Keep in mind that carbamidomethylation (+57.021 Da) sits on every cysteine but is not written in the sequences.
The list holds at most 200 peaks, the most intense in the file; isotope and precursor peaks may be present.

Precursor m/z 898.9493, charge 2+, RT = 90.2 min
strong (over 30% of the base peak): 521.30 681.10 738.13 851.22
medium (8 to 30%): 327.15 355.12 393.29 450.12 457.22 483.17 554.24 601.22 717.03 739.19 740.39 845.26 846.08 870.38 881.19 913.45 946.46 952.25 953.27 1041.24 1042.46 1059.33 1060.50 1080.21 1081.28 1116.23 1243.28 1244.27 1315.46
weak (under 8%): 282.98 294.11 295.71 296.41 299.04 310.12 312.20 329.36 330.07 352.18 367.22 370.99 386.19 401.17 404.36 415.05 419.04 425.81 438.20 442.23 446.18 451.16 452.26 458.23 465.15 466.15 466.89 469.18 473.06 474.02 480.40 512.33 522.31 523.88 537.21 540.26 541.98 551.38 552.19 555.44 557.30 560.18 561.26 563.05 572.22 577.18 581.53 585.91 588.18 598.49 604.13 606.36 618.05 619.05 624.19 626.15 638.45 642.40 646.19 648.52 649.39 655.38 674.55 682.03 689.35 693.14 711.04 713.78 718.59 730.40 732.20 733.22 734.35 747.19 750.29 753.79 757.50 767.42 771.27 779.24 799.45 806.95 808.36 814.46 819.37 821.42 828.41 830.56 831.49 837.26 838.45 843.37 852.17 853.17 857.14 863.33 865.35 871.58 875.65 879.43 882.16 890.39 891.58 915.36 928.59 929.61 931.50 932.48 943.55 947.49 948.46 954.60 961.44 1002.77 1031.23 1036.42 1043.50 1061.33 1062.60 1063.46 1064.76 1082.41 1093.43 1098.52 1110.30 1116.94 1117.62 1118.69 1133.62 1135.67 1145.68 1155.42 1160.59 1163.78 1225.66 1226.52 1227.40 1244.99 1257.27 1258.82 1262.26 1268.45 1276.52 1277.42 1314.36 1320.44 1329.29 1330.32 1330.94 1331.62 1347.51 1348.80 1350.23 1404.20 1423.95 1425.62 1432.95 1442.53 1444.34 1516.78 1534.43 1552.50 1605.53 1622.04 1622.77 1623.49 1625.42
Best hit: AIAVQAYQTLGCAGM(+15.99)AR - near certain
Modified residues: oxidation on M15; Molecular formula: C75H125N23O24S2; Mass error: +7.3 ppm; Intensity explained: 47%; Cleavages seen: 11 of 16; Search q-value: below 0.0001; Protein's organism: Escherichia coli; Residues whose order the peaks leave open: A1-V4, M15-R17
Peak labels: 738.13 is y7, 851.22 is y8, 681.10 is y6, 521.30 is y5, 952.25 is y9, 1243.28 is y11, 450.12 is y4, 1244.27 is y11 isotope, 739.19 is y7 isotope, 717.03 is b7, 1041.24 is b10-H2O, 1059.33 is b10, 554.24 is b6, 1080.21 is y10, 845.26 is b8, 1116.23 is b11, 393.29 is y3, 355.12 is b4, 946.46 is b9, 327.15 is a4, 483.17 is b5, 1314.36 is y12, 682.03 is y6 isotope, 451.16 is y4 isotope, 1276.52 is b12, 522.31 is y5 isotope, 852.17 is y8 isotope, 1347.51 is b13, 947.49 is b9 isotope, 466.15 is b5-NH3, 1442.53 is y13, 1605.53 is b16-NH3, 1098.52 is b11-H2O

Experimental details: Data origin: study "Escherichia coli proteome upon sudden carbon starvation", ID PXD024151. The sample was obtained from Escherichia coli. Experimental condition: material: cells. Proteins were cut into peptides with trypsin. Instrument: LTQ Orbitrap Elite; fragmentation: CID. Expect fragment mass errors of up to 0.5 m/z.